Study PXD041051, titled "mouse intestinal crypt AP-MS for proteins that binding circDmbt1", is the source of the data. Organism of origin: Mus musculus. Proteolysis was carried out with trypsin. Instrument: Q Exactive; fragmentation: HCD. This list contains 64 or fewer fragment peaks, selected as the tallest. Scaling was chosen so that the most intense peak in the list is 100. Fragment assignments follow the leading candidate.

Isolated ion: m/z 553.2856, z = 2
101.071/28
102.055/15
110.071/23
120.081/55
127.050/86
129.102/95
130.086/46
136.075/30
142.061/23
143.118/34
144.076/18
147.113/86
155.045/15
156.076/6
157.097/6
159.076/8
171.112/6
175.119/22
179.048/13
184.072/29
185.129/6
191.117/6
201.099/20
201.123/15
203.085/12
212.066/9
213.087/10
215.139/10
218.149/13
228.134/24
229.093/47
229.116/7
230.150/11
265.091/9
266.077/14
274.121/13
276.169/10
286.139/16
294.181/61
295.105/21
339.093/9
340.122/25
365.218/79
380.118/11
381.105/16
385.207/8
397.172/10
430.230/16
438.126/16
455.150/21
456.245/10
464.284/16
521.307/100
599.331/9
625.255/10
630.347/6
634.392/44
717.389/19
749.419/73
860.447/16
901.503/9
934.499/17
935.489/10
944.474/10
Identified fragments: {"y1 +K": 147.113, "y2 +F": 294.181, "y3 +A": 365.218, "y4 +V": 464.284, "y5 +G": 521.307, "y6 +L": 634.392, "y7 +D": 749.419, "y9 +GQ": 934.499, "b2 +(+57.02)-NG": 229.093, "y1-H2O": 129.102, "y1-NH3": 130.086, "y2-H2O": 276.169, "y8-NH3": 860.447, "b2-NH3": 212.066, "b3-NH3": 340.122, "b4-NH3": 455.150, "b6-NH3": 625.255, "a1": 144.076, "a2": 201.099, "int LG-CO": 143.118, "int GV": 157.097, "int LG": 171.112, "int DL-CO": 201.123, "int GVA": 228.134, "int DL": 229.116, "int DLG": 286.139, "int DLGV": 385.207, "imm Q": 101.071, "imm F": 120.081}
Match: (+57.02)-NGQDLGVAFK
Chance of being right: 0.60
Other possibilities: none
Measured neutral mass: 1104.557 Da